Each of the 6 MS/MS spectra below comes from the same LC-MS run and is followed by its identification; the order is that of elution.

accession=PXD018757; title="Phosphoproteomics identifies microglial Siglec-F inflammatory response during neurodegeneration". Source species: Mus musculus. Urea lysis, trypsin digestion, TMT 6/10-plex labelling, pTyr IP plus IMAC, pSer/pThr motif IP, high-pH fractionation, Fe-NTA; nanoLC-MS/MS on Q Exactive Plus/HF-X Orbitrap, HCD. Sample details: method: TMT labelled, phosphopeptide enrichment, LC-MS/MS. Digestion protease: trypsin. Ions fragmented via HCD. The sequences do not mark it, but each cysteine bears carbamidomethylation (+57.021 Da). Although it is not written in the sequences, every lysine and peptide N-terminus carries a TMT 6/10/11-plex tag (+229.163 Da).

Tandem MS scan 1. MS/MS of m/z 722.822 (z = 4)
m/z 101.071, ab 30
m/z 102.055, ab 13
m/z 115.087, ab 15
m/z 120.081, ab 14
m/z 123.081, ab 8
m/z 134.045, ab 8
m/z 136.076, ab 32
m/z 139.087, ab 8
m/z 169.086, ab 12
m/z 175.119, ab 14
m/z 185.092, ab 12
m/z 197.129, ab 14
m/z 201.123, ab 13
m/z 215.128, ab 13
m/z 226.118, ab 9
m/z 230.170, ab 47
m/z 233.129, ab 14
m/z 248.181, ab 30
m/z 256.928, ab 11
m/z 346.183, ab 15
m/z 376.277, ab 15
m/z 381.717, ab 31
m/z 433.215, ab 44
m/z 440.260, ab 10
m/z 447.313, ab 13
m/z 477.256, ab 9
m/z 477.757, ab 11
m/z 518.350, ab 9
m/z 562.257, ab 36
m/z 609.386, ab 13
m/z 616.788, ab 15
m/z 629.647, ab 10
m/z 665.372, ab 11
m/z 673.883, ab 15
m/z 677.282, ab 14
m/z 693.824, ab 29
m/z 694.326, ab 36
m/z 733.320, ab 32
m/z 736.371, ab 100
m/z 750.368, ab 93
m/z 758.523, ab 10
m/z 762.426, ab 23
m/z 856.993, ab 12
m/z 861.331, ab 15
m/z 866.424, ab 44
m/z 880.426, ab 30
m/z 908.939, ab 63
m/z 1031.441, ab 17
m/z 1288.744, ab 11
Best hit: DSEGDSQGARPGLPYGLS(ph)DDESGGGR
Match probability: 90%
From protein: Zinc finger protein 513 (Znf513, Q6PD29) | Residues: 68-93 | Measured neutral mass: 2887.259 Da | Residues whose order the peaks leave open: D1-D5, S6-R10, P11-G12, P14-Y15, L17-D19
Marked peaks: b_13++ at 750.37; b_16++ at 908.94; cleaved tag at 230.17; y_5 at 433.22; y_6 at 562.26; b_12++ 13C at 694.33; imm(Y) at 136.08; b_5 at 733.32; imm(Q) at 101.07; b_15++ at 880.43; b_12++ at 693.82; y_11-H3PO4 at 1031.44; y_4 at 346.18; b_10++ at 616.79; y_9-H3PO4 at 861.33; y_7 at 677.28; y_1 at 175.12; imm(E) at 102.06

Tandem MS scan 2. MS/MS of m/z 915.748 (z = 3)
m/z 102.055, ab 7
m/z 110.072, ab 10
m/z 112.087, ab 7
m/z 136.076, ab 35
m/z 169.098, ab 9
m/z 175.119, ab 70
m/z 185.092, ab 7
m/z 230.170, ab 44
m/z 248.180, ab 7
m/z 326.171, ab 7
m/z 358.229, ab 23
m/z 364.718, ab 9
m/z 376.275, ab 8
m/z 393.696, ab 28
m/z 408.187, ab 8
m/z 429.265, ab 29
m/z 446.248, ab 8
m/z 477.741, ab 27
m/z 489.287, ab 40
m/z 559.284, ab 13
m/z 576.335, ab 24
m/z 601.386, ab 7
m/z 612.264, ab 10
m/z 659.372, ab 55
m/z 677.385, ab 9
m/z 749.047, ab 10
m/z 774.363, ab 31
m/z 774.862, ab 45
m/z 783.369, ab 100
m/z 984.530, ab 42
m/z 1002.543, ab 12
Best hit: QAFT(ph)PIDPPSGSADVS(ph)PAGDRDR
Match probability: 85%
From protein: Hamartin (Tsc1, Q9EP53) | Residues: 547-569 | Measured neutral mass: 2744.222 Da | Residues whose order the peaks leave open: T4-S16, P17-D20, R21-D22
Marked peaks: y_16-H3PO4++ at 783.37; y_1 at 175.12; b_4-H3PO4 at 659.37; cleaved tag at 230.17; b_7-H3PO4 at 984.53; b_2 at 429.27; y_7++ at 393.70; y_9-H3PO4++ at 477.74; b_3 at 576.34; b_1 at 358.23; int. PA at 169.10; y_3 at 446.25; int. PS at 185.09; int. PID at 326.17; imm(R-NH3) at 112.09

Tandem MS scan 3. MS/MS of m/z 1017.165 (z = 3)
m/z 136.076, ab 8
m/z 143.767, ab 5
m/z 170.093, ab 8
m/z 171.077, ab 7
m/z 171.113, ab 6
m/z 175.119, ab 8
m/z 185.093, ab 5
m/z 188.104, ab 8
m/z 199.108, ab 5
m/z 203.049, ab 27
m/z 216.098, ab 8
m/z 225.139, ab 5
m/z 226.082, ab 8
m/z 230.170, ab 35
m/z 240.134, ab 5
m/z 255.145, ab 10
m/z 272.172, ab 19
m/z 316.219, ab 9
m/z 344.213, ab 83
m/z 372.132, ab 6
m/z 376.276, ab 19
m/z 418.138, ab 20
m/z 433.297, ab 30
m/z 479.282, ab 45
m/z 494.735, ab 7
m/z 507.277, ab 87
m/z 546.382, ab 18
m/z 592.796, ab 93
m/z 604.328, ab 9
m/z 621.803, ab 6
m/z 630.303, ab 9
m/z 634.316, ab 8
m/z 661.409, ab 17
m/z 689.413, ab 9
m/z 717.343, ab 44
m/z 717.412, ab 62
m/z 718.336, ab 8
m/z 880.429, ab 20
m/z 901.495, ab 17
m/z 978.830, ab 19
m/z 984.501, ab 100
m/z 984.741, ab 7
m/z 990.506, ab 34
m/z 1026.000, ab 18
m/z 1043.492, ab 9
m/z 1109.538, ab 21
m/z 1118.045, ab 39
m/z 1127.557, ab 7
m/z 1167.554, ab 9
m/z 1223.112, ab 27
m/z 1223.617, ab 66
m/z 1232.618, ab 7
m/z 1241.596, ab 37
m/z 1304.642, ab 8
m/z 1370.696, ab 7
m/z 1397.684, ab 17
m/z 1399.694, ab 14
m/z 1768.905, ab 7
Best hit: NYPLPSPAATEGGSLT(ph)PVRDSPCTPR
Match probability: 85%
Alternatives: NYPLPSPAATEGGS(ph)LTPVRDSPCTPR - 5%; NYPLPSPAAT(ph)EGGSLTPVRDSPCTPR - 5%
Same sequence; the site is what is uncertain.
From protein: Regulatory-associated protein of mTOR (Rptor, Q8K4Q0) | Residues: 691-716 | Measured neutral mass: 3048.473 Da | Residues whose order the peaks leave open: P5-S6, P7-T16, P17-V18, R19-D20, P22-T24
Marked peaks for the first candidate: prec-H3PO4+++ at 984.50; y_10++ at 592.80; b_2 at 507.28; b_1 at 344.21; y_24-H3PO4++ 13C at 1223.62; b_4 at 717.41; a_2 at 479.28; y_6 at 717.34; y_22-H3PO4++ at 1118.05; cleaved tag at 230.17; y_24-H3PO4++ at 1223.11; y_2 at 272.17; y_20-H3PO4++ at 1026.00; b_6 at 901.50; y_2-NH3 at 255.15; y_10-NH3 at 1167.55; y_5 at 630.30; a_1 at 316.22; b_3 at 604.33; imm(Y) at 136.08; y_25-H3PO4++ at 1304.64; y_11-H3PO4++ at 634.32; y_1 at 175.12; y_8++ at 494.74; int. TP-CO at 171.11; int. TP at 199.11; int. PAA at 240.13; int. PS at 185.09

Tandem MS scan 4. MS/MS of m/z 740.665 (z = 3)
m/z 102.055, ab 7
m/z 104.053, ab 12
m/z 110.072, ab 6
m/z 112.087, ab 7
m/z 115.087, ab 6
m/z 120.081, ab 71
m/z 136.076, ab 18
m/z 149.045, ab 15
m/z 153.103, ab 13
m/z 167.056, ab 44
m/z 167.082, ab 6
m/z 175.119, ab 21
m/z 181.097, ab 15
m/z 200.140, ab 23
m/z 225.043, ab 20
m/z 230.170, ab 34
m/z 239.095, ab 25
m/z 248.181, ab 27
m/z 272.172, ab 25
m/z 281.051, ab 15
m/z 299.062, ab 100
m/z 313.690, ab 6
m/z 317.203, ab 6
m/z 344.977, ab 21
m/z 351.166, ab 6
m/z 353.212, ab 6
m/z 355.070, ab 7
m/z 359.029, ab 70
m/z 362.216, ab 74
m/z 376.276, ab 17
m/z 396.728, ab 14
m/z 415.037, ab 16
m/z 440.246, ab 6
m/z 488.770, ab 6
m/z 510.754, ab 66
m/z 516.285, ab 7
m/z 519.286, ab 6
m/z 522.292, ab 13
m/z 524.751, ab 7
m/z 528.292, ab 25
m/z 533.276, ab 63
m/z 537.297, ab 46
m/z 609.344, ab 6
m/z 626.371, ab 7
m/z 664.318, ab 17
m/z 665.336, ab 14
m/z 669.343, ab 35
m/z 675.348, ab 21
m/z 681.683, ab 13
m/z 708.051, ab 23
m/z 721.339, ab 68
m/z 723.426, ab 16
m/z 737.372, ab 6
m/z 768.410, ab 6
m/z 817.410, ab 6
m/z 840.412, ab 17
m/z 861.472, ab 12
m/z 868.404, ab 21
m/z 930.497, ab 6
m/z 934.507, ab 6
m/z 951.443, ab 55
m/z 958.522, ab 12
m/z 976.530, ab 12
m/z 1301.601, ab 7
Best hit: STDMGFT(ph)PPSS(ph)PPTRPR
Match probability: 95%
From protein: Kinesin-like protein KIF21B (Kif21b, Q9QXL1) | Residues: 1233-1249 | Measured neutral mass: 2218.973 Da | Residues whose order the peaks leave open: T2-D3, T7-S11, P13-R15
Marked peaks: y_6++ at 362.22; imm(F) at 120.08; b_5 at 721.34; b_3 at 533.28; b_7-H3PO4 at 951.44; y_10-H3PO4++ at 537.30; cleaved tag at 230.17; y_2 at 272.17; y_1 at 175.12; b_6 at 868.40; a_6 at 840.41; b_4 at 664.32; y_6 at 723.43; y_7-H3PO4++ at 396.73; y_9-H3PO4 at 976.53; imm(M) at 104.05; imm(R-NH3) at 112.09; y_5 at 626.37; y_5++ at 313.69; y_8-H3PO4++ at 440.25; y_6-H2O++ at 353.21; y_9-H3PO4++ at 488.77; y_5-NH3 at 609.34; b_1 at 317.20

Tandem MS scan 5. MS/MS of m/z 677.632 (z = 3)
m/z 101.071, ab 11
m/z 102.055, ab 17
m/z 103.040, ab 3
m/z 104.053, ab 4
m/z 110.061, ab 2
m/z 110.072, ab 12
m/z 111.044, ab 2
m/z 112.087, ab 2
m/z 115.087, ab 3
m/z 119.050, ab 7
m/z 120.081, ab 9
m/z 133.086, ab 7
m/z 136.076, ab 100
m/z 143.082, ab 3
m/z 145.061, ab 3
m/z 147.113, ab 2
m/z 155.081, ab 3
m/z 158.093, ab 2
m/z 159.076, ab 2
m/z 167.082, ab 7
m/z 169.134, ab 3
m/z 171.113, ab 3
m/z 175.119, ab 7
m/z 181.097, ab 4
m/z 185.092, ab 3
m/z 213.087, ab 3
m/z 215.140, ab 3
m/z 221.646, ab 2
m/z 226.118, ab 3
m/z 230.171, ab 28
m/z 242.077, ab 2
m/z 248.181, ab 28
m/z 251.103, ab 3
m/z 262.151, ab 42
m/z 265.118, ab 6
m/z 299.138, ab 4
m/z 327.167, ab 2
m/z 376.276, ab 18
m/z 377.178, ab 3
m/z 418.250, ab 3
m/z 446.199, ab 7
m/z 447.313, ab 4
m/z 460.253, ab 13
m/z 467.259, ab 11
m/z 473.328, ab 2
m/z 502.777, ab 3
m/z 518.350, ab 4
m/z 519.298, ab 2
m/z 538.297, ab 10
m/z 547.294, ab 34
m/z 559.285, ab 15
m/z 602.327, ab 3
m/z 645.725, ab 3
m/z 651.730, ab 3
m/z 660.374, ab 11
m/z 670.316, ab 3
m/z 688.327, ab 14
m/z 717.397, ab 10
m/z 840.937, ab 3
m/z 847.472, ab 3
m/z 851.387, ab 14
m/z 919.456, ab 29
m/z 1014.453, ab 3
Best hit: STELGSDYYELS(ph)DSR
Match probability: 99%
From protein: Microtubule-associated protein 2 (Map2, P20357) | Residues: 583-597 | Measured neutral mass: 2029.874 Da | Residues whose order the peaks leave open: S1-T2, S6-D7, Y8-S12
Marked peaks: imm(Y) at 136.08; y_2 at 262.15; b_3 at 547.29; b_7 at 919.46; cleaved tag at 230.17; imm(E) at 102.06; y_5-H3PO4 at 559.29; y_7-H3PO4 at 851.39; y_6-H3PO4 at 688.33; b_4 at 660.37; b_5 at 717.40; y_4-H3PO4 at 446.20; y_1 at 175.12; int. GS at 145.06; b_2 at 418.25; int. LG at 171.11; y_8-H3PO4 at 1014.45; y_3 at 377.18; imm(R-NH3) at 112.09; a_3 at 519.30; y_1-NH3 at 158.09

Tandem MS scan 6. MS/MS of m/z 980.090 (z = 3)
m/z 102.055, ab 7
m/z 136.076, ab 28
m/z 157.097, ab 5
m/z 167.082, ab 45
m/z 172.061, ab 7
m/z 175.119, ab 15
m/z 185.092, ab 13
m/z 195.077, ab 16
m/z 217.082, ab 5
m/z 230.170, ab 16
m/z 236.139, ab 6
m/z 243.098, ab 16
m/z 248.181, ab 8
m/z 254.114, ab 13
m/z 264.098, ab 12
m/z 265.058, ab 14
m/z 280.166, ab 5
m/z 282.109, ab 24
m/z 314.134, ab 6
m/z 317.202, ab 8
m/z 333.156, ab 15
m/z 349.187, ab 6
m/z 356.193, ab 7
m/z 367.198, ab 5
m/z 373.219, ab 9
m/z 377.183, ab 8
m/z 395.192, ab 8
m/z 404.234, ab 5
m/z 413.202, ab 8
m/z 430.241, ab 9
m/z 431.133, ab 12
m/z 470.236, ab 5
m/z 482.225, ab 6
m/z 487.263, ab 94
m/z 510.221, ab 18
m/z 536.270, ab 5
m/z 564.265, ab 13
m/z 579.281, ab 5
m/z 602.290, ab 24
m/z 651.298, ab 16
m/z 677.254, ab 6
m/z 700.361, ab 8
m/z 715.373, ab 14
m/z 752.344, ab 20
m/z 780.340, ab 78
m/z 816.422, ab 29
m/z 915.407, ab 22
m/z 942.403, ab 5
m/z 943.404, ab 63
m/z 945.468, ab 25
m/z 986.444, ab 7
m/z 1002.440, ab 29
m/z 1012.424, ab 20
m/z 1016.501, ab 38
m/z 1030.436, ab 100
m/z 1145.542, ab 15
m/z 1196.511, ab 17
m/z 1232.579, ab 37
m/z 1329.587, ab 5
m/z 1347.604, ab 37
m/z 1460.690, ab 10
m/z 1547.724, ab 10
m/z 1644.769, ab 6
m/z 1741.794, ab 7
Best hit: SSCSEYSPS(ph)PSLDSEAETLDGGPTR
Match probability: 98%
From protein: Protein bassoon (Bsn, O88737) | Residues: 1131-1155 | Measured neutral mass: 2937.248 Da | Residues whose order the peaks leave open: P8-S9, P23-T24
Marked peaks: b_7 at 1030.44; y_5 at 487.26; b_5 at 780.34; b_6 at 943.40; int. SP-H2O at 167.08; y_10 at 1016.50; y_13 at 1347.60; y_12 at 1232.58; a_7 at 1002.44; y_8 at 816.42; imm(Y) at 136.08; y_9 at 945.47; y_6 at 602.29; a_6 at 915.41; a_5 at 752.34; b_7-H2O at 1012.42; b_9-H3PO4 at 1196.51; cleaved tag at 230.17; b_4 at 651.30; y_1 at 175.12; y_11 at 1145.54; int. PS(ph) at 265.06; y_7 at 715.37; b_3 at 564.27; int. SP at 185.09; y_15 at 1547.72; y_14 at 1460.69; y_4 at 430.24; y_3 at 373.22; b_1 at 317.20; int. PSLD at 413.20; imm(E) at 102.06; y_3-NH3 at 356.19; y_7-H2O++ at 349.19; y_16 at 1644.77; int. PS(ph)PSLD at 677.25; int. SE at 217.08; int. SP-CO at 157.10; a_3 at 536.27; y_13-H2O at 1329.59; y_5-NH3 at 470.24; b_2 at 404.23